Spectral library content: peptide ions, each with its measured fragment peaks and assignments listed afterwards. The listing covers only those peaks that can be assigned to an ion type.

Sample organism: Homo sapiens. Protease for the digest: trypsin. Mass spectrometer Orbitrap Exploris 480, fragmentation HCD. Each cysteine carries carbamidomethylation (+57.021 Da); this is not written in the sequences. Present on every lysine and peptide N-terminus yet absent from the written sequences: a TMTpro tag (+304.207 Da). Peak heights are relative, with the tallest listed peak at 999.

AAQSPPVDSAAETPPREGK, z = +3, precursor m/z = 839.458
• 157.097,68 [int. SP-CO]
• 185.092,50 [int. SP]
• 200.103,65 [int. AQ]
• 287.136,43 [int. AQS]
• 294.181,104 [int. PPV]
• 305.214,259 [intact tag]
• 348.257,275 [a1]
• 376.251,675 [b1]
• 409.208,286 [int. PPVD]
• 419.293,65 [a2]
• 447.289,493 [b2]
• 485.786,121 [y6-NH3²⁺]
• 494.299,144 [y6²⁺]
• 496.240,99 [int. PPVDS]
• 508.341,104 [y2]
• 544.823,300 [y7²⁺]
• 547.352,128 [a3]
• 567.277,67 [int. PPVDSA]
• 575.347,710 [b3]
• 634.384,206 [a4]
• 637.384,91 [y3]
• 644.368,218 [b4-H2O]
• 662.379,999 [b4]
• 723.898,339 [y11²⁺]
• 873.513,65 [y5-NH3]
• 879.471,183 [y14²⁺]
• 890.538,79 [y5]
• 918.991,66 [y15-H2O²⁺]
• 919.488,93 [y15-NH3²⁺]
• 927.998,699 [y15²⁺]
• 955.552,60 [b7]
• 970.566,197 [y6-NH3]
• 971.520,123 [y16²⁺]
• 987.591,422 [y6]
• 1070.578,132 [b8]
• 1071.060,58 [y18²⁺]
• 1088.638,214 [y7]
• 1157.620,43 [b9]
• 1217.690,85 [y8]
• 1288.722,129 [y9]
• 1359.755,87 [y10]
• 1428.733,48 [b12]
• 1446.787,349 [y11]
• 1561.818,156 [y12]
• 1660.884,68 [y13]
• 1757.934,252 [y14]
• 1854.990,369 [y15]
• 1942.020,141 [y16]
Conf.: high